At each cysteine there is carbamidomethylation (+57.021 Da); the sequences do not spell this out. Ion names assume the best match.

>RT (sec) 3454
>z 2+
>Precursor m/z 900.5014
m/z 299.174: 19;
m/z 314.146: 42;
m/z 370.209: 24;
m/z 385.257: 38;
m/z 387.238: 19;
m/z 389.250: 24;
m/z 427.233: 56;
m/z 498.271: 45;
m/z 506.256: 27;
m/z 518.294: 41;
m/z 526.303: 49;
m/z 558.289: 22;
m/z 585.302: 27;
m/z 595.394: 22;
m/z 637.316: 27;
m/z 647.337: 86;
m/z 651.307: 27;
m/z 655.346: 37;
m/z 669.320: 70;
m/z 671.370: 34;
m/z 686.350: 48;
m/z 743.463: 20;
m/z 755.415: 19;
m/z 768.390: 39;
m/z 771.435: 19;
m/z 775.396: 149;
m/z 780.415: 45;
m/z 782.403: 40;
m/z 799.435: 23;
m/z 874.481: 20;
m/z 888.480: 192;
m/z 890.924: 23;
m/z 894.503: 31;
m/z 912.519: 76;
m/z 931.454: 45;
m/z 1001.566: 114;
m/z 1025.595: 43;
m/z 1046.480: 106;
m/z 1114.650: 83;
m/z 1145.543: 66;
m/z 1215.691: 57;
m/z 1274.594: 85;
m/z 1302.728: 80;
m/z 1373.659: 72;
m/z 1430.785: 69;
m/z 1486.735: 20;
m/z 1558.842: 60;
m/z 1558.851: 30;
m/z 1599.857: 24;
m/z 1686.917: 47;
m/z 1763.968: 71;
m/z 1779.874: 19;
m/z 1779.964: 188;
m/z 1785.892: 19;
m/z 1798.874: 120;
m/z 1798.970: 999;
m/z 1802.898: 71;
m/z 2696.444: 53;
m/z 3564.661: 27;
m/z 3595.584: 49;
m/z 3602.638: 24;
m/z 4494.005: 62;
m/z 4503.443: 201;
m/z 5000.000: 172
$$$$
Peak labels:
* 299.174 = b3
* 370.209 = b4
* 389.250 = y3
* 498.271 = b5
* 518.294 = y4
* 585.302 = b6
* 647.337 = y5
* 669.320 = b7-17
* 686.350 = b7
* 771.435 = a8
* 775.396 = y6
* 782.403 = b8-17
* 799.435 = b8
* 888.480 = y7
* 894.503 = b9-18
* 912.519 = b9
* 1001.566 = y8
* 1025.595 = b10
* 1114.650 = y9
* 1215.691 = y10
* 1302.728 = y11
* 1430.785 = y12
* 1558.842 = y14
* 1686.917 = y15
Candidate sequences:
1. LQGAQSTLLLQEETIR (99%)
Modified residues: none
Elemental formula: C77H134N22O27
Monoisotopic mass: 1798.9789 Da
Matched intensity: 32%
Backbone bonds with an ion: 13 of 15
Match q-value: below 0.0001

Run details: The sample was obtained from Adineta vaga. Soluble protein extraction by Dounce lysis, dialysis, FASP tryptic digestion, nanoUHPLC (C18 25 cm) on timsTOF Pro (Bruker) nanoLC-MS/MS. Conditions of this sample: material: whole animal soluble protein extract. Proteolysis was carried out with trypsin. Instrument: timsTOF Pro.